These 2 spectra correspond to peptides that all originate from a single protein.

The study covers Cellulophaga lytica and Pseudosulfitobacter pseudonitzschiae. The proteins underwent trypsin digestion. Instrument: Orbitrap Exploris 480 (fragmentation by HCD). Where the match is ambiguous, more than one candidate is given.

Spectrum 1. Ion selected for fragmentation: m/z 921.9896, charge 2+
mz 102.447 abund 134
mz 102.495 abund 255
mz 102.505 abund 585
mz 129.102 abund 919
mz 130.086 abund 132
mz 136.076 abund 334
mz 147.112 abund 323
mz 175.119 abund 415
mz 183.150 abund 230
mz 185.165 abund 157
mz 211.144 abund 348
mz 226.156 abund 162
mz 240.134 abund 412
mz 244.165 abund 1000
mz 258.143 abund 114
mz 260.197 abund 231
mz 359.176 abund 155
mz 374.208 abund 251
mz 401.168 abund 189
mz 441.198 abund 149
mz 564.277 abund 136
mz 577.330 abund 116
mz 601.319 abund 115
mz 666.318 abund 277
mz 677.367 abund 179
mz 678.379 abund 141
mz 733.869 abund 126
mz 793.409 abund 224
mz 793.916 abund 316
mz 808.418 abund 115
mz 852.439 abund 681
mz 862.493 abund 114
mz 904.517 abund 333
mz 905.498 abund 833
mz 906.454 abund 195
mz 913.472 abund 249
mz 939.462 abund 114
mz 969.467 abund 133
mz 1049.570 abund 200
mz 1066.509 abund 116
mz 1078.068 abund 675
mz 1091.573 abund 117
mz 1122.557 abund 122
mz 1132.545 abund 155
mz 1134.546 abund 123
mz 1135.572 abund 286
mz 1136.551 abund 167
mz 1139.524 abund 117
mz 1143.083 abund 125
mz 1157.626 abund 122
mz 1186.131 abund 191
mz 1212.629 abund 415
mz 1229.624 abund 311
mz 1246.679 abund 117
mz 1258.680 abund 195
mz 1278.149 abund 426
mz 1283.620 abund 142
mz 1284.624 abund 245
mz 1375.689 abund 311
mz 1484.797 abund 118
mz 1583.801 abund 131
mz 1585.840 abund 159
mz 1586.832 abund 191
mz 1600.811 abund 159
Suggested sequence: EKPLYYEPFVGYIPK
Probability correct: 99%
Peaks accounted for: 129.102 [y1-H2O] | 130.086 [y1-NH3] | 136.076 [immonium Y] | 147.112 [y1] | 226.156 [y2-H2O] | 240.134 [b2-H2O] | 244.165 [y2] | 258.143 [b2] | 374.208 [internal PLY] | 564.277 [internal PFVGY] | 577.330 [y5] | 677.367 [internal PFVGYI] | 793.409 [y13++] | 793.916 [y13++ isotope] | 913.472 [precursor-NH3++] | 1049.570 [y9] | 1212.629 [y10] | 1375.689 [y11] | 1585.840 [y13] | 1586.832 [y13 isotope]

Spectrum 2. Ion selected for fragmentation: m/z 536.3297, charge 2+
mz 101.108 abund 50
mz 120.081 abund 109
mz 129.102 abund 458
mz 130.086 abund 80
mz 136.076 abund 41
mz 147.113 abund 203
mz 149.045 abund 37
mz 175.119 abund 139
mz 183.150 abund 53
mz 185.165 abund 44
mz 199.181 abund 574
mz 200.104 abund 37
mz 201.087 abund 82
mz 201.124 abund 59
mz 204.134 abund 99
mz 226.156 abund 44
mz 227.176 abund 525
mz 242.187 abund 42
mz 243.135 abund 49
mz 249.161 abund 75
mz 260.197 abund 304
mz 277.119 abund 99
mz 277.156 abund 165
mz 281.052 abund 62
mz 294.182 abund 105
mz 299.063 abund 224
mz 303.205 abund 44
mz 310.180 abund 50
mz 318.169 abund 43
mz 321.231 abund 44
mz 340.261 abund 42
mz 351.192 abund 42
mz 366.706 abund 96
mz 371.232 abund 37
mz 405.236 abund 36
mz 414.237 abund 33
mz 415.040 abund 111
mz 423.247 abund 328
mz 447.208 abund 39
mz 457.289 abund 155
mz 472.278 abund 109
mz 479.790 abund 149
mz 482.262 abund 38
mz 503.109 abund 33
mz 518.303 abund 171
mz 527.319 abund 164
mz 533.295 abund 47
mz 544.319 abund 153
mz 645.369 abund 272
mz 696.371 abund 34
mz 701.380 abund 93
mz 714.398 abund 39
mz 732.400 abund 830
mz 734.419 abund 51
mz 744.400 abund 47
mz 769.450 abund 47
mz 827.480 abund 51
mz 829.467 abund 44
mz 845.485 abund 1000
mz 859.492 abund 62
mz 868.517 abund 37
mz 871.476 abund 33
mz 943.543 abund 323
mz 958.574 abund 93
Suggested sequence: KPISITEVGK
Probability correct: 90%
Peaks accounted for: 101.108 [a1] | 129.102 [y1-H2O] | 130.086 [y1-NH3] | 147.113 [y1] | 204.134 [y2] | 226.156 [b2] | 303.205 [y3] | 321.231 [b3-H2O] | 414.237 [y4-H2O] | 472.278 [y9++] | 527.319 [precursor-H2O++] | 533.295 [y5] | 769.450 [b7] | 829.467 [y8-NH3] | 868.517 [b8] | 943.543 [y9]

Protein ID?
Transcriptional regulator, LysR family (Celly_2508, F0RI44, Cellulophaga lytica).

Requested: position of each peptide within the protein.
KPISITEVGK (53-62), EKPLYYEPFVGYIPK (157-171).

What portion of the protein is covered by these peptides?
They account for 25 of the protein's 313 residues (8%).